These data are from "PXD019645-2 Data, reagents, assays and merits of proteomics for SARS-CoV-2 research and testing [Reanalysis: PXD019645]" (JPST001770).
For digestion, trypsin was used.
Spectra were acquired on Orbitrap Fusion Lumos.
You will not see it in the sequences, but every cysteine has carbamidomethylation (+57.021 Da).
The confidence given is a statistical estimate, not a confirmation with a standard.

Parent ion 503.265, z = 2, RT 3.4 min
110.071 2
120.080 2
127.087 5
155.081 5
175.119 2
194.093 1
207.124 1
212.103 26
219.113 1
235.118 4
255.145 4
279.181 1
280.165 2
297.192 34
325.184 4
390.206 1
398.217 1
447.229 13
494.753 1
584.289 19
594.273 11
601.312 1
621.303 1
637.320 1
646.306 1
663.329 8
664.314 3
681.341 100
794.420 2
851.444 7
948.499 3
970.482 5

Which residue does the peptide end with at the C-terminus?
R = arginine.

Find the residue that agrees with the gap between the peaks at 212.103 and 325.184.
The difference is 113.081, which corresponds to leucine or isoleucine (L/I), residue mass 113.084.

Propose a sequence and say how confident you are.
1) GPGLPHGGTGR, very strong

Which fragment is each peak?
  175.12 y1
  390.21 y4
  447.23 y5
  584.29 y6
  681.34 y7
  794.42 y8
  851.44 y9
  948.50 y10
  155.08 b2
  212.10 b3
  325.18 b4
  663.33 y7-H2O
  664.31 y7-NH3
  194.09 b3-H2O
  127.09 a2
  297.19 a4
  494.75 prec-NH3++
  207.12 int PH-CO
  235.12 int PH
  110.07 Imm-H

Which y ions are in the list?
y1, y4, y5, y6, y7, y8, y9 and y10.

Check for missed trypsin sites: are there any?
The peptide contains none.

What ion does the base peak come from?
It is y7 at m/z 681.341: the last 7 residues (PHGGTGR), charge 1+.

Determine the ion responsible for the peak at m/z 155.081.
Peak m/z 155.081 -> b2: the first 2 residues (GP), charge 1+.